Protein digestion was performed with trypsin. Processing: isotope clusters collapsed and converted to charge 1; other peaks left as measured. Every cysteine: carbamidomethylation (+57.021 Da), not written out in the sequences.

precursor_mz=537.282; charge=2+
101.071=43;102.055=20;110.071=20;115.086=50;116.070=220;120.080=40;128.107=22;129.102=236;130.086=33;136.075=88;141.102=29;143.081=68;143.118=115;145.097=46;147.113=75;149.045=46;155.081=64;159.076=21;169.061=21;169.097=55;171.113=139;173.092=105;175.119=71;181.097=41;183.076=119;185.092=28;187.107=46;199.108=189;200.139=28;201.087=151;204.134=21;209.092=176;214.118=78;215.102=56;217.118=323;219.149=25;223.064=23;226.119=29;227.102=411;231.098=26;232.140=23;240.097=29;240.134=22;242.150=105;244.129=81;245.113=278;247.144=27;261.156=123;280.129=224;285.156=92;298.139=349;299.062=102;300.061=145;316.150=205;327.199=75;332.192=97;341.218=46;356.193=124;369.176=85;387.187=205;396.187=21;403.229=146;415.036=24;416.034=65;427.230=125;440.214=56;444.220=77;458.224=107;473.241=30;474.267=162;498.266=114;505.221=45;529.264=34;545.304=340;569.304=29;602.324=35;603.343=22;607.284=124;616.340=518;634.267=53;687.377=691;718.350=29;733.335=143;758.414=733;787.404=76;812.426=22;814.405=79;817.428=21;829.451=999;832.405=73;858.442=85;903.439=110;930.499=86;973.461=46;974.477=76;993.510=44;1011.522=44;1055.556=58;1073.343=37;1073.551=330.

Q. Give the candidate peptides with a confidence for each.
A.
* [+42.0106]-TTAAAAAAAANK - probable

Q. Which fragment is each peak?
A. y10 (829.45), y9 (758.41), y8 (687.38), y7 (616.34), b2-H2O (227.10), b3-H2O (298.14), y6 (545.30), precursor (1073.55), a2 (217.12), b2 (245.11), y1-H2O (129.10), a1 (116.07), b4 (387.19), b3 (316.15), y5 (474.27), y4 (403.23), y2 (261.16), b5 (458.22), internal TA (173.09), y3 (332.19), internal AAAA (285.16), y11 (930.50), b4-H2O (369.18), y2-NH3 (244.13), internal AAA (214.12), y1 (147.11), internal AA (143.08), internal TA-H2O (155.08), b5-H2O (440.21), internal AA-CO (115.09), internal TA-CO (145.10), b6 (529.26), y1-NH3 (130.09), y10-NH3 (812.43)

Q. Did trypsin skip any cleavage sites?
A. None present.